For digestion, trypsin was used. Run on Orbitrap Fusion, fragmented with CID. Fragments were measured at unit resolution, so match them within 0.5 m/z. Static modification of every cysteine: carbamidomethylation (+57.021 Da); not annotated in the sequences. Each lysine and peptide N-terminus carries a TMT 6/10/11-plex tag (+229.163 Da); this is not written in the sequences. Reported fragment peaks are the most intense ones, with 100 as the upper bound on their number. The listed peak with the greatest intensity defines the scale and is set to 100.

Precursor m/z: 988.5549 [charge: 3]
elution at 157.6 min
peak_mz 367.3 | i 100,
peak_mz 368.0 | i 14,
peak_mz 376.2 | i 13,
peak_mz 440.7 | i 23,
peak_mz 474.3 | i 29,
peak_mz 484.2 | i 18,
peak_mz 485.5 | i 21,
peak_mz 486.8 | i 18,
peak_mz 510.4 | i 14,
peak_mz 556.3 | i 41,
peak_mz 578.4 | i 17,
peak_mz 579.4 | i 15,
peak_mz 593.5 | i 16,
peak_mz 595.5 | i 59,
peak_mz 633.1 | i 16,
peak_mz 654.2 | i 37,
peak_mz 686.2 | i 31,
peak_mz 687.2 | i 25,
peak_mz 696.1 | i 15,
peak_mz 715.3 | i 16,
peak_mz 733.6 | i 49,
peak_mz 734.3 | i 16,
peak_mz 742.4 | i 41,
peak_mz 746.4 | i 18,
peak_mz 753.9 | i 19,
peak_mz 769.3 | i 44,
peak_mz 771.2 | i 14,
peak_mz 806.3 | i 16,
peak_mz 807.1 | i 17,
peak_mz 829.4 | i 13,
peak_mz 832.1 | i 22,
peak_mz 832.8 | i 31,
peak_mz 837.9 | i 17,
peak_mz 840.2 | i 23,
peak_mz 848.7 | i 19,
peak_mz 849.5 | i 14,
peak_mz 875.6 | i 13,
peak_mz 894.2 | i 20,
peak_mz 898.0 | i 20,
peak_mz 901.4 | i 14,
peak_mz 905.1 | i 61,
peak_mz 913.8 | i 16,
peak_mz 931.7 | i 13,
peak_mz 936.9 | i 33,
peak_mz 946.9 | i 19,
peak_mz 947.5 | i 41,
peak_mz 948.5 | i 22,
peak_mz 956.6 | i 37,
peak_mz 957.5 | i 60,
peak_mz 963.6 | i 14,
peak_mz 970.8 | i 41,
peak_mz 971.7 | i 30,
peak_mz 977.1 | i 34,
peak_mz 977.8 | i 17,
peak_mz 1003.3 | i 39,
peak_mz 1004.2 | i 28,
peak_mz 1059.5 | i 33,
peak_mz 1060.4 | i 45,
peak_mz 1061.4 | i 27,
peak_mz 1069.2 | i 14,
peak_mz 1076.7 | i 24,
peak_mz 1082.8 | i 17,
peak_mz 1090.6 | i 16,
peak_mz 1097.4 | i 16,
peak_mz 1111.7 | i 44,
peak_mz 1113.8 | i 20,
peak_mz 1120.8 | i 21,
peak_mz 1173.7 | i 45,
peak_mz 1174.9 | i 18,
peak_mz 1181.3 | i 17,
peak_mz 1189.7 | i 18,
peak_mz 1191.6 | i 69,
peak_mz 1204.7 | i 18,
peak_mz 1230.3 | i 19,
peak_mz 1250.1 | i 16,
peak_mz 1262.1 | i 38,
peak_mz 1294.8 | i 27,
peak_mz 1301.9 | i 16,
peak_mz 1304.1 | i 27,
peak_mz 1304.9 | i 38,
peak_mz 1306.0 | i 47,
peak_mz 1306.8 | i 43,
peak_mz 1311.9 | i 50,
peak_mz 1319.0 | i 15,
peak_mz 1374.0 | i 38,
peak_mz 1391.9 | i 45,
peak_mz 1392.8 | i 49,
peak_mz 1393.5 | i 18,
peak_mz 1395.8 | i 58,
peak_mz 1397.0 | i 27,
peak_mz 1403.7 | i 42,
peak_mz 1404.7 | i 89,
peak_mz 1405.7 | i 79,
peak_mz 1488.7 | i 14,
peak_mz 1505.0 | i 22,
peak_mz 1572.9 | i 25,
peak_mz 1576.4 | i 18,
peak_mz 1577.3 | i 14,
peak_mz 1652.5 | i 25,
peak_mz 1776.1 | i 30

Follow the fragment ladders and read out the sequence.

The precursor at m/z 988.5549, charge 3+, has a neutral mass of 2962.643 Da.

Stepping through the y ions from the C-terminus, beginning from water plus a proton (19.018):
y1 376.2: +357.2 = K(+229.16)
y2 733.6: +357.4 = K(+229.16)
y3 848.7: +115.1 = D
y4 947.5: +98.8 = V
y5 1076.7: +129.2 = E
y6 1189.7: +113.0 = L/I
y7 1304.9: +115.2 = D
y8 1391.9: +87.0 = S
y9 1505.0: +113.1 = L/I
What remains between the final y ion and the whole peptide (MH+)? 1458.7 = an unassigned stretch

b series, N-terminal residue first, counted from a proton (1.007):
b? 556.3: +555.3 = a gap consistent with Y + Y, after taking off the terminal +229.16
b? 742.4: +186.1 = W
b? 829.4: +87.0 = S
b? 1060.4: +231.0 = possibly A + C(+57.02)
b? 1173.7: +113.3 = L/I
b? 1301.9: +128.2 = Q
b? 1572.9: +271.0 = possibly D + R

The complement of y 1505.0 lies 157.8 from b 1301.9: possibly A + S, or G + T

The steps fix [555.3 Da]WS[231.0 Da]LQ[157.8 Da]LSDLEVDKK, where a mass stands for residues that they leave open. Each L may be isoleucine.

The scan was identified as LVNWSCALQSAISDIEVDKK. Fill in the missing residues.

(+229.16)-LVN weighs 555.358, for the gap of 555.3.
C(+57.02)A weighs 231.068, for the gap of 231.0.
SA weighs 158.069, for the gap of 157.8.
Calculated mass 2962.641 Da; observed 2962.643 Da.

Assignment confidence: 99%
Explained peaks: y2²⁺ at 367.3, y1 at 376.2, y4²⁺ at 474.3, b3 at 556.3, y6²⁺ at 595.5, y2 at 733.6, b4 at 742.4, b5 at 829.4, y11²⁺ at 832.1, y3 at 848.7, y4 at 947.5, y4 13C at 948.5, b7 at 1060.4, b7 13C at 1061.4, y5 at 1076.7, y16²⁺ at 1111.7, b8 at 1173.7, b8 13C at 1174.9, y6 at 1189.7, y17²⁺ at 1204.7, y18²⁺ at 1262.1, b19²⁺ at 1294.8, b9 at 1301.9, y7 at 1304.9, y8 at 1391.9, y8 13C at 1392.8, y9 at 1505.0, b12 at 1572.9